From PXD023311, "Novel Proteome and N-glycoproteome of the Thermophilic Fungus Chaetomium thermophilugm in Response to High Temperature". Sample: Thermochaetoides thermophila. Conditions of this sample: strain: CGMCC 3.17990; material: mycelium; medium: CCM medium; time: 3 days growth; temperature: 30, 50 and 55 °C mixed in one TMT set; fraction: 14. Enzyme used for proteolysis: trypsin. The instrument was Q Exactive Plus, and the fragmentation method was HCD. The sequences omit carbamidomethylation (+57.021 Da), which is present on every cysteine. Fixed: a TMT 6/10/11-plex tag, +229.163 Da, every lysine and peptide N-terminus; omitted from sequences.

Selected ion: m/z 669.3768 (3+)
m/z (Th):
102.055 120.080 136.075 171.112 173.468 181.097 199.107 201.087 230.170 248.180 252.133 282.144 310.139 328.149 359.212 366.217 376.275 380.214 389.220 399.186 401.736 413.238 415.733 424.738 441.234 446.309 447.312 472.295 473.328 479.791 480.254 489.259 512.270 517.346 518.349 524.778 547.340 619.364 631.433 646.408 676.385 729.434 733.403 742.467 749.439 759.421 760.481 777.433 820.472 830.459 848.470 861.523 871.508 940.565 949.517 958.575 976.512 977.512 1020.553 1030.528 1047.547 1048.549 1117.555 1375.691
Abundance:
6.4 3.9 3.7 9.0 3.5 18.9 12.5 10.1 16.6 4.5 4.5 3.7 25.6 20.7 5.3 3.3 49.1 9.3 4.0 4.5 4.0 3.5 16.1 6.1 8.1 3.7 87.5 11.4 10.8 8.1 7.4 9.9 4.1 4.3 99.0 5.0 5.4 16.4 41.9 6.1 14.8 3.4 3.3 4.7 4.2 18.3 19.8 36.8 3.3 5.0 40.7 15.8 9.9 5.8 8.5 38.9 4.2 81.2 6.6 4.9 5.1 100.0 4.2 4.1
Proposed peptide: ELFGTAEAPTELAAK
Certainty: 0.99
Other candidates: none
Modifications: only the fixed ones; Formula: C85[13C]8H150N18[15N]2O28; Theoretical neutral mass: 2005.1138 Da; Explained intensity: 85%; Bonds covered: 14 of 14; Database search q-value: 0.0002; From protein: U2 small nuclear ribonucleoprotein A' (CTHT_0034680, G0S6F0); Location: 138-152; Protein's organism: Chaetomium thermophilum; Stretches of unproven order: none
Assigned peaks:
b8+ 1048.55
y3+ 518.35
y2+ 447.31
b7+ 977.51
y1+ 376.28
y4+ 631.43
b6+ 848.47
y7+ 958.58
b5+ 777.43
int PTE-H2O 310.14
int PTE 328.15
y5+ 760.48
int PT-H2O 181.10
b5-H2O+ 759.42
cleaved tag 230.17
b3+ 619.36
y6+ 861.52
b4+ 676.39
int PT 199.11
b2+ 472.30
int AE 201.09
int PT-CO 171.11
a7+ 949.52
y7++ 479.79
int PTEL 441.23
a8+ 1020.55
imm E 102.06
y7-H2O+ 940.57
b1+ 359.21
b6-H2O+ 830.46
y5-H2O+ 742.47
int EAPT 399.19
a5+ 749.44
b11+ 1375.69
int PTELA 512.27
imm F 120.08
a6+ 820.47